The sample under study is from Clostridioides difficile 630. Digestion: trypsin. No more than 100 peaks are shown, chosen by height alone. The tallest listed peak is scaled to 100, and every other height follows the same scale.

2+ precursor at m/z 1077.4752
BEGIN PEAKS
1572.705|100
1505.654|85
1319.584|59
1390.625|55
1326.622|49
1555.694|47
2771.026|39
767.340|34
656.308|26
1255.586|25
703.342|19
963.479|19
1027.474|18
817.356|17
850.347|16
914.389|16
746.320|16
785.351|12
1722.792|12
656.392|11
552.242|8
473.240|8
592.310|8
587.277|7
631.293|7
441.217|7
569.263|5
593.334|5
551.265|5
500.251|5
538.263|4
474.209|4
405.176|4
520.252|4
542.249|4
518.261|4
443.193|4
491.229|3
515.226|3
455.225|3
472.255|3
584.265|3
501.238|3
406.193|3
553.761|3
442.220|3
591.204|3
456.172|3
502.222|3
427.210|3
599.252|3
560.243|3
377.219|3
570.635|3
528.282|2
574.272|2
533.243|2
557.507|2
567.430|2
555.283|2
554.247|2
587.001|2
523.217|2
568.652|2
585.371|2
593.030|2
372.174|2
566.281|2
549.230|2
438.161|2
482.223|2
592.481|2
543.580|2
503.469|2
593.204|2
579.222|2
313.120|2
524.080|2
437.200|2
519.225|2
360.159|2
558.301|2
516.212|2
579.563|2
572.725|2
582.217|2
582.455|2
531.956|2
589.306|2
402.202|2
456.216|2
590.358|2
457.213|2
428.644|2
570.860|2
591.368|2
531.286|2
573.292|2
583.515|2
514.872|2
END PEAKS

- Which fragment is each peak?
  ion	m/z
y2+	313.120
y3+	441.217
y5+	656.308
y6+	785.351
y7+	914.389
y8+	1027.474
y10+	1319.584
y11+	1390.625
y12+	1505.654
b4+	405.176
b5+	518.261
y3-CH4SO+	377.219
y4-H2O+	551.265
y4-NH3+	552.242
y5-CH4SO+	592.310
y6-H2O+	767.340
y8-CH4SO+	963.479
y10-CH4SO+	1255.586
y11-CH4SO+	1326.622
b5-H2O+	500.251
b6-H2O+	631.293
b7-H2O+	746.320
b8-H2O+	817.356
internal-LMD	360.159
internal-ELE	372.174
internal-SQKM[+15.9949]	491.229
y3+ isotope	442.220

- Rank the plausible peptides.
  - FGEALMDAYELEESQKM[+15.9949]F, firm, 99%

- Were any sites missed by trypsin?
  missed=1; after K16.

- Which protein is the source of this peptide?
  Spore coat protein, manganese catalase (cotD, Q181Y5), residues 173 to 190.